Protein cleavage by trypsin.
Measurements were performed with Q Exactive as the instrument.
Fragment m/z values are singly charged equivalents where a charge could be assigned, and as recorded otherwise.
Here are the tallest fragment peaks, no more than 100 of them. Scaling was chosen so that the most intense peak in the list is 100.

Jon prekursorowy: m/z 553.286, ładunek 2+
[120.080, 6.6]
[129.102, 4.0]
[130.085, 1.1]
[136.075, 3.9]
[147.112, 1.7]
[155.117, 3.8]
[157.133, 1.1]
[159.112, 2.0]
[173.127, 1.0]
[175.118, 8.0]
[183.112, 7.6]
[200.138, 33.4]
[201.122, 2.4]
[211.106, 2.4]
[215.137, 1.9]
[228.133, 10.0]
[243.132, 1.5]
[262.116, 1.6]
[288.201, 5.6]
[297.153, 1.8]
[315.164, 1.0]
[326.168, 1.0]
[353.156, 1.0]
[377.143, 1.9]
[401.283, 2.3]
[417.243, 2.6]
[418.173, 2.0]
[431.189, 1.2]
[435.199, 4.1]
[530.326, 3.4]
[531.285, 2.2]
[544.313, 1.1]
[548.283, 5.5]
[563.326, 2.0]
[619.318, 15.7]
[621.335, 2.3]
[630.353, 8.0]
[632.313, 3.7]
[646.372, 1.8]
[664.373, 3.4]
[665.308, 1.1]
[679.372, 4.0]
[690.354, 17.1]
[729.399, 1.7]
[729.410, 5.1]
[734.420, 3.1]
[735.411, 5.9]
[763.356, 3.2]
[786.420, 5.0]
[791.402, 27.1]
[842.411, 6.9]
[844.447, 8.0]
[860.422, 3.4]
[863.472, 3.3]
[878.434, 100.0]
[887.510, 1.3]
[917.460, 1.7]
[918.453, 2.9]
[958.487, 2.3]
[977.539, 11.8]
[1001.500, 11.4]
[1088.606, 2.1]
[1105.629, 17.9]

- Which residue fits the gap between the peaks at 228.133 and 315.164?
  A gap of 87.031 fits serine (S), residue mass 87.032.

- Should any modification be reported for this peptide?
  No modification to report.

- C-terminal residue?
  Arginine (R).

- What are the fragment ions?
  175.118 is y1 +R, 435.199 is y3 +ME, 548.283 is y4 +L, 619.318 is y5 +A, 690.354 is y6 +A, 791.402 is y7 +T, 878.434 is y8 +S, 228.133 is b2 +NL, 315.164 is b3 +S, 418.173 is y3-NH3, 860.422 is y8-H2O, 211.106 is b2-NH3, 297.153 is b3-H2O, 200.138 is a2, 173.127 is int(LS-CO), 183.112 is int(LS-H2O), 201.122 is int(LS)

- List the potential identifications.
  NLSTAALMER
Confidence: confident, 99%
Other contenders: none

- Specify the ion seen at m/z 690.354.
  The m/z 690.354 peak is y6, meaning the last 6 residues (AALMER), charge 1+.

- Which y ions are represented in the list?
  y1, y3, y4, y5, y6, y7 and y8.

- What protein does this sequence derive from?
  Protein pleiotropic regulator PRL2 (PRL2, Q39190), residues 137 to 146; the same sequence is also encoded elsewhere (other genes: 4).